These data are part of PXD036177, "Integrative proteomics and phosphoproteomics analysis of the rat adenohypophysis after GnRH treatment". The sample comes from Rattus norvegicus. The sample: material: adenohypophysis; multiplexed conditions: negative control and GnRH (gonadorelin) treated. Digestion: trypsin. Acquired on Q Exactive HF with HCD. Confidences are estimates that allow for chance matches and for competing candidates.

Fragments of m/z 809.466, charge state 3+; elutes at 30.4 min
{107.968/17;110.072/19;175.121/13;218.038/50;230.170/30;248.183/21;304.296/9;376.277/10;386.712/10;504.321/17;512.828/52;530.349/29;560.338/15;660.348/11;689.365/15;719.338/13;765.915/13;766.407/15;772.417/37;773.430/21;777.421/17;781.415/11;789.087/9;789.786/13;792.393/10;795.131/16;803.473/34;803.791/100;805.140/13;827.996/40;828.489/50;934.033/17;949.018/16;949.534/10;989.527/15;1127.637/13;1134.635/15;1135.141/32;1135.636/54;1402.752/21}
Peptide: [TMT6plex]-SSRPDTLLSSEQPLRPGK[TMT6plex]
Est. probability: 90%
Lower-ranked matches: none
Elemental formula: C99[13C]8H182N28[15N]2O33
Monoisotopic mass: 2425.3695 Da
Share of listed intensity explained: 48%
Cleavages seen: 6 of 17
Measured neutral mass: 2425.376 Da
Annotated peaks: 230.170 = cleaved tag; 376.277 = y1; 386.712 = b5^2; 504.321 = y7-NH3^2; 512.828 = y7^2; 530.349 = y3; 560.338 = b3; 765.915 = b12^2; 772.417 = b5; 803.473 = precursor-H2O^3; 803.791 = precursor-NH3^3; 827.996 = y13^2; 934.033 = y15^2; 949.018 = b15^2; 1402.752 = b11